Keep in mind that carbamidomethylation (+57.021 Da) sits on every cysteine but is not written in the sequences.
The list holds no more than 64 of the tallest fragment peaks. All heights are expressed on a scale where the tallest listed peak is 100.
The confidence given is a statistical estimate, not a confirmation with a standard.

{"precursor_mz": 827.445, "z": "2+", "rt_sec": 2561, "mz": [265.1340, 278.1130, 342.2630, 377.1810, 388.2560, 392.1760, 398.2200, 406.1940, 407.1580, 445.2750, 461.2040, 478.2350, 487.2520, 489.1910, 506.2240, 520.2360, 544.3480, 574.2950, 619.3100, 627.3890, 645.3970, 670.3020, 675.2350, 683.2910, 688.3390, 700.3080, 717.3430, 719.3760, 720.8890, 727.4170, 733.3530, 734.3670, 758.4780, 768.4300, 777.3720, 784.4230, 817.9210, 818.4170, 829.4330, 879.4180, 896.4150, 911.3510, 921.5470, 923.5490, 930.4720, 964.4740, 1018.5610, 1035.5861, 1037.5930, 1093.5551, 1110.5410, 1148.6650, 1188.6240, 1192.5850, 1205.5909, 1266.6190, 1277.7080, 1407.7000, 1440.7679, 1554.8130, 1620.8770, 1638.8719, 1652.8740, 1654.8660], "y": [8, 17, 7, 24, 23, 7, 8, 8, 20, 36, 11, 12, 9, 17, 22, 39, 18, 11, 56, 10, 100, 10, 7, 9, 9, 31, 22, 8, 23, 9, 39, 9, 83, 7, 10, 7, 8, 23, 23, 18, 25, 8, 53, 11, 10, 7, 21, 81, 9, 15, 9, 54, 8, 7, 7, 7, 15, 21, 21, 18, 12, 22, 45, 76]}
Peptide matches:
1) VNYELNYLTVGAVAK, confident
Molecular formula: C76H120N18O23 | Share of listed intensity explained: 61% | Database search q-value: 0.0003 | Organism: Flavobacterium johnsoniae | Cleavage: one end was not made by the enzyme | Residues whose order the peaks leave open: A12-K15
Peak assignments: 388.2560 = y4 | 445.2750 = y5 +G | 544.3480 = y6 +V | 645.3970 = y7 +T | 758.4780 = y8 +L | 921.5470 = y9 +Y | 1035.5861 = y10 +N | 1148.6650 = y11 +L | 1277.7080 = y12 +E | 1440.7679 = y13 +Y | 720.8890 = y13^2+ | 1554.8130 = y14 +N | 377.1810 = b3 +VNY | 506.2240 = b4 +E | 619.3100 = b5 +L | 733.3530 = b6 +N | 896.4150 = b7 +Y | 1110.5410 = b9 +LT | 1266.6190 = b11 +VG | 627.3890 = y7-H2O | 1018.5610 = y10-NH3 | 489.1910 = b4-NH3 | 1192.5850 = b10-NH3 | 278.1130 = NY internal | 406.1940 = YEL internal | 407.1580 = NYE internal | 520.2360 = NYEL internal

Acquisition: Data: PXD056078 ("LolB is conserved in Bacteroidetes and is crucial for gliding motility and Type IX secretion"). Taxonomy: Flavobacterium johnsoniae. Protease: trypsin. Acquired on timsTOF Pro.